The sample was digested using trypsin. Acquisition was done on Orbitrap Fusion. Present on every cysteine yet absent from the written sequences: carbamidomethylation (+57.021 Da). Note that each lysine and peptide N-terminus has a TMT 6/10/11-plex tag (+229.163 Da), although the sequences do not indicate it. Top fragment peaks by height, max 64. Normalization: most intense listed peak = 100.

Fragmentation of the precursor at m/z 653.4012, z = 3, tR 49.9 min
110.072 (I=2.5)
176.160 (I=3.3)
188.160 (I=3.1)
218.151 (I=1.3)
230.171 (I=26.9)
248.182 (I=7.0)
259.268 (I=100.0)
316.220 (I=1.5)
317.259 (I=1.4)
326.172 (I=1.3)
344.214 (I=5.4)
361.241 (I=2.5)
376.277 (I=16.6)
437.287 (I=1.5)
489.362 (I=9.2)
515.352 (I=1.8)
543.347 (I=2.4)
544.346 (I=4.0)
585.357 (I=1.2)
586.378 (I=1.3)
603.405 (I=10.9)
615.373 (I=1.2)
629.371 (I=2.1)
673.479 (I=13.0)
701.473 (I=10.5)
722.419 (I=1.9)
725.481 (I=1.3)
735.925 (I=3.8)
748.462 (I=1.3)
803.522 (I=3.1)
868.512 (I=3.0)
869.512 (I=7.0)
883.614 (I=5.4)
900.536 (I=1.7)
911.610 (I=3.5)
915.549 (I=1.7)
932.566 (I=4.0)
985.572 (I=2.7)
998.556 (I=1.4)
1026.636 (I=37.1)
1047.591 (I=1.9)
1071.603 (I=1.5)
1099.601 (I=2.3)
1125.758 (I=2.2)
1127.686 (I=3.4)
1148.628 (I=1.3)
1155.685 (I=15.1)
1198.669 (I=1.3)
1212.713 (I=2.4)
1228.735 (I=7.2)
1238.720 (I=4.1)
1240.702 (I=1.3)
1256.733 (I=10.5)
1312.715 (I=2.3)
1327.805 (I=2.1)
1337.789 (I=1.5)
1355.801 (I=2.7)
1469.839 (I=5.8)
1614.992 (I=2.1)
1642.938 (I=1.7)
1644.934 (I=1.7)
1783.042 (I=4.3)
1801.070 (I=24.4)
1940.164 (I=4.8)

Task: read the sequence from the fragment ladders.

In neutral form, the 3+ precursor at m/z 653.4012 has a mass of 1957.182 Da.

y fragments, read from the C-terminus, starting with one water and one proton (19.018):
y1 376.277: +357.259 = K(+229.16)
y2 489.362: +113.085 = L/I
y3 603.405: +114.043 = N
y5 803.522: +200.117 = possibly L/I + S, or T + V (order not shown)
y6 932.566: +129.044 = E
y7 1047.591: +115.025 = D
y(n) 1614.992: +567.401 = an unassigned stretch
Between the last y ion and the whole peptide (MH+): 343.20 = N with the terminal +229.16

Reading the b ions from the N-terminus, with a proton (1.007) as the start:
b1 344.214: +343.207 = N with the terminal +229.16
b2 701.473: +357.259 = K(+229.16)
b4 911.610: +210.137 = possibly L/I + P (order not shown)
b5 1026.636: +115.026 = D
b6 1155.685: +129.049 = E
b7 1256.733: +101.048 = T
b8 1355.801: +99.068 = V
b9 1469.839: +114.038 = N
Between the last b ion and the whole peptide (MH+ - H2O): 470.34 = possibly K(+229.16) + L/I (order not shown)

What the steps support is NK[210.137 Da]DETVNLK; they leave the rest open. Read L as L or I.

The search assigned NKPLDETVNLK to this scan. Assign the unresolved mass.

The gap of 210.137 is PL, calculated 210.137.
Calculated mass 1957.182 Da; observed 1957.182 Da.

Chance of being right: 99%
Fragment matches: 230.171 is cleaved tag, 316.220 is a1, 326.172 is int PLD, 344.214 is b1, 376.277 is y1, 489.362 is y2, 586.378 is y3-17, 603.405 is y3, 629.371 is y9(2+), 673.479 is a2, 701.473 is b2, 803.522 is y5, 883.614 is a4, 911.610 is b4, 932.566 is y6, 1026.636 is b5, 1047.591 is y7, 1127.686 is a6, 1155.685 is b6, 1228.735 is a7, 1238.720 is b7-18, 1240.702 is y9-17, 1256.733 is b7, 1327.805 is a8, 1337.789 is b8-18, 1355.801 is b8, 1469.839 is b9, 1614.992 is y10